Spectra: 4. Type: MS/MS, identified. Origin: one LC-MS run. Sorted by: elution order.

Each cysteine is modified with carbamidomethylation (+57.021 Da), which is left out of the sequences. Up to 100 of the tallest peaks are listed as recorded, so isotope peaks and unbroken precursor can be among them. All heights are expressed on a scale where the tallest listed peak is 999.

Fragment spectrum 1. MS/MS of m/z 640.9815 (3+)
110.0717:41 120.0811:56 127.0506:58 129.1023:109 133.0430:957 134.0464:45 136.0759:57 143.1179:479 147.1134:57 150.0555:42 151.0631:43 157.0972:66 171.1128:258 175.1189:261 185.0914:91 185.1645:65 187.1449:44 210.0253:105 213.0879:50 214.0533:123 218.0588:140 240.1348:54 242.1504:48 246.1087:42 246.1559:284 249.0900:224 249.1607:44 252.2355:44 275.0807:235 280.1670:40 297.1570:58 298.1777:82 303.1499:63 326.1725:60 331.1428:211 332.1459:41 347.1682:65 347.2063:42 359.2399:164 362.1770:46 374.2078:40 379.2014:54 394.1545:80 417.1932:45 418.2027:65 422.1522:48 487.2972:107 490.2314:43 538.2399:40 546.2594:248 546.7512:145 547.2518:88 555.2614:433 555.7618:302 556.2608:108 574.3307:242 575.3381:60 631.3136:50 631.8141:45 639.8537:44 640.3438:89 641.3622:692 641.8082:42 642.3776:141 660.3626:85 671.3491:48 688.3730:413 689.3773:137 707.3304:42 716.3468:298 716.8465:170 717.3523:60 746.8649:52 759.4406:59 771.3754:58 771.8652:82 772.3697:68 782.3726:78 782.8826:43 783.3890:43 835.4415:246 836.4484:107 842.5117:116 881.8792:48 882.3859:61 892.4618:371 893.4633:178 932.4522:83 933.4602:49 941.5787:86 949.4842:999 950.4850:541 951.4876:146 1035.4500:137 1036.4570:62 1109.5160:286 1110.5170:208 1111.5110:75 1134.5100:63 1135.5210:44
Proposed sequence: TM(ox)LQPSIVGSEHYDTAR
Reliability: 0.90
Alternative assignments: none
Intensity explained: 16%
Organism: Synechocystis sp.
Fragment ions: 110.07 imm. H, 136.08 imm. Y, 175.12 y1, 185.09 b2-64, 246.16 y2, 249.09 b2, 298.18 b3-64, 347.21 y3, 362.18 b3, 490.23 b4, 716.35 y13^2, 716.85 y13^2 13C, 717.35 y13^2 13C2, 771.38 y14-18^2, 771.87 y14-17^2, 772.37 y14-17^2 13C, 1035.45 y9, 1036.46 y9 13C, 1134.51 y10, 1135.52 y10 13C

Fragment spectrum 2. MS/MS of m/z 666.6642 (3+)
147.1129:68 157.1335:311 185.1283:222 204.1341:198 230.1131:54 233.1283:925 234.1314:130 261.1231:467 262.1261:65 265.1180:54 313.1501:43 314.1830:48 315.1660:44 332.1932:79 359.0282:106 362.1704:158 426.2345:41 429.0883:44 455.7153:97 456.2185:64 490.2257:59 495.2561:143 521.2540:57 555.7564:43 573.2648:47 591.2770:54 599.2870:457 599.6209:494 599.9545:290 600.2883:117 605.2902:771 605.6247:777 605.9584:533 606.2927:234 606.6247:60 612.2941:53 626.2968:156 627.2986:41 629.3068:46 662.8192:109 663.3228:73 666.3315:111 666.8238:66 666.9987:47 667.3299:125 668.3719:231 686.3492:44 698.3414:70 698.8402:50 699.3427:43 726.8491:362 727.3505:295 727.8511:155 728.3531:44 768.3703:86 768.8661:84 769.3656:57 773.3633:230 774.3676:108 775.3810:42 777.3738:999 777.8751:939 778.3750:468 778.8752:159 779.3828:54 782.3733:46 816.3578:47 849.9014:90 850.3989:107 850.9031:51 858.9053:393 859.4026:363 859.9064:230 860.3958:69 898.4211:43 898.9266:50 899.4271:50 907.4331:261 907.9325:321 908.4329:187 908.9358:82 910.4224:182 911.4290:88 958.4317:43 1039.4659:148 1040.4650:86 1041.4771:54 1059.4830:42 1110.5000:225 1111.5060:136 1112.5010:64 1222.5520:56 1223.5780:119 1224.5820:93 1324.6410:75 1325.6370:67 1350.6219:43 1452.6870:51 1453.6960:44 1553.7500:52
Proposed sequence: LAPYTGATLAEHFMYQGK
Reliability: 0.99
Alternative assignments: none
Intensity explained: 83%
Organism: Synechocystis sp.
Fragment ions: 147.11 y1, 157.13 a2, 185.13 b2, 204.13 y2, 230.11 int TGA, 233.13 int PY-28, 234.13 int PY-28 13C, 261.12 int PY, 262.13 int PY 13C, 265.12 int YT, 314.18 y3-18, 315.17 y3-17, 332.19 y3, 362.17 int PYT, 455.72 y7^2, 456.22 y7^2 13C, 490.23 int PYTGA, 495.26 y4, 555.76 y9^2, 591.28 int PYTGAT, 605.29 y16^3, 605.62 y16^3 13C, 605.96 y16^3 13C2, 606.29 y16^3 13C3, 612.29 y10^2, 626.30 y5, 627.30 y5 13C, 662.82 y11^2, 663.32 y11^2 13C, 698.34 y12^2, 698.84 y12^2 13C, 699.34 y12^2 13C2, 726.85 y13^2, 727.35 y13^2 13C, 727.85 y13^2 13C2, 728.35 y13^2 13C3, 768.37 y14-18^2, 768.87 y14-18^2 13C, 769.37 y14-18^2 13C2, 773.36 y6, 774.37 y6 13C, 777.37 y14^2, 777.88 y14^2 13C, 778.38 y14^2 13C2, 778.88 y14^2 13C3, 849.90 y15-18^2, 850.40 y15-17^2, 850.90 y15-17^2 13C, 858.91 y15^2, 859.40 y15^2 13C, 859.91 y15^2 13C2, 898.42 y16-18^2, 898.93 y16-18^2 13C, 899.43 y16-18^2 13C2, 907.43 y16^2, 907.93 y16^2 13C, 908.43 y16^2 13C2, 908.94 y16^2 13C3, 910.42 y7, 911.43 y7 13C, 1039.47 y8, 1040.47 y8 13C, 1041.48 y8 13C2, 1110.50 y9, 1111.51 y9 13C, 1112.50 y9 13C2, 1223.58 y10, 1224.58 y10 13C, 1324.64 y11, 1325.64 y11 13C, 1452.69 y13, 1453.70 y13 13C, 1553.75 y14

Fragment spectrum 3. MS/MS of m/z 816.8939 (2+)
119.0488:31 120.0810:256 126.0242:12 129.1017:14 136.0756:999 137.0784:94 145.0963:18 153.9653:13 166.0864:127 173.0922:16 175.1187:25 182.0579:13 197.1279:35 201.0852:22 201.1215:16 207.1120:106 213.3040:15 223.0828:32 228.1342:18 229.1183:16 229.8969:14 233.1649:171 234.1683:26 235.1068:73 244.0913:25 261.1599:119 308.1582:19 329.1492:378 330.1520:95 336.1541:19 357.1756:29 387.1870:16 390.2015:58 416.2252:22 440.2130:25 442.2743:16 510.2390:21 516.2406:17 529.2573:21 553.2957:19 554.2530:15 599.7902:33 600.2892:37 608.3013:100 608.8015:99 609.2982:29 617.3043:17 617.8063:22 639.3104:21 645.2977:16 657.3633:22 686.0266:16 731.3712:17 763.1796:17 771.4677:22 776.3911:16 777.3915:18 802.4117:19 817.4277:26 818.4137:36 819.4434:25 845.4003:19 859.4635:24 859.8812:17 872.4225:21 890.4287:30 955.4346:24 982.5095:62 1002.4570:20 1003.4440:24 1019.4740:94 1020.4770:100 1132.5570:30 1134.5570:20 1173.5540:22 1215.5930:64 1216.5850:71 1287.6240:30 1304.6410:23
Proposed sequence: FLEGSELNELTAYF
Reliability: 0.99
Alternative assignments: none
Intensity explained: 73%
Organism: Synechocystis sp.
Fragment ions: 120.08 imm. F, 136.08 imm. Y, 137.08 imm. Y 13C, 145.10 int TA-28, 166.09 y1, 173.09 int TA, 207.11 int AY-28, 228.13 int LN, 233.16 a2, 234.17 a2 13C, 235.11 int AY, 244.09 int NE, 261.16 b2, 329.15 y2, 330.15 y2 13C, 336.15 int TAY, 357.18 int ELN, 387.19 int LEGS, 390.20 b3, 516.24 b5-18, 645.30 b6-18, 776.39 b7, 872.42 b8-18, 890.43 b8, 1002.46 b9-17, 1019.47 b9, 1020.48 b9 13C, 1132.56 b10, 1215.59 b11-18, 1216.59 b11-17, 1287.62 b12-17, 1304.64 b12

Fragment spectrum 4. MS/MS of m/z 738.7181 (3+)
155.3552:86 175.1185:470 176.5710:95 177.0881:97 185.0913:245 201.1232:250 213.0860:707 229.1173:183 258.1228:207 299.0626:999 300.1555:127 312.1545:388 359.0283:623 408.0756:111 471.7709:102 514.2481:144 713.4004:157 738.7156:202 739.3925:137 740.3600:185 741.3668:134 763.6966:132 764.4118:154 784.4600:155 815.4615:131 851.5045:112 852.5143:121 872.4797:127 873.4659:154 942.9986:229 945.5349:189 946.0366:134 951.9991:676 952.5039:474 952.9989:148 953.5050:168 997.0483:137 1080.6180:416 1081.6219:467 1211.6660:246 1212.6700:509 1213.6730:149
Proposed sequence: DPVGTFATNVMGTAHLLEALR selected as M+1
Reliability: 0.85
Alternative assignments: DPVGTFATN(deam)VMGTAHLLEALR 0.05
Intensity explained: 39%
Organism: Synechocystis sp.
Fragment ions (best match): 175.12 y1, 185.09 a2, 213.09 b2, 312.15 b3, 851.50 y7, 852.51 y7 13C, 872.48 y16^2, 943.00 y18-17^2, 1080.62 y10, 1081.62 y10 13C, 1211.67 y11, 1212.67 y11 13C, 1213.67 y11 13C2

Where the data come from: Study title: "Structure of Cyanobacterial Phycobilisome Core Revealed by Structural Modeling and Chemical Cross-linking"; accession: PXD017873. Taxon: Synechocystis sp. PCC 6803 substr. GT-S. The sample: treatment: BS3 chemical cross-linking. The peptides come from proteins digested with trypsin. Spectra from Q Exactive HF.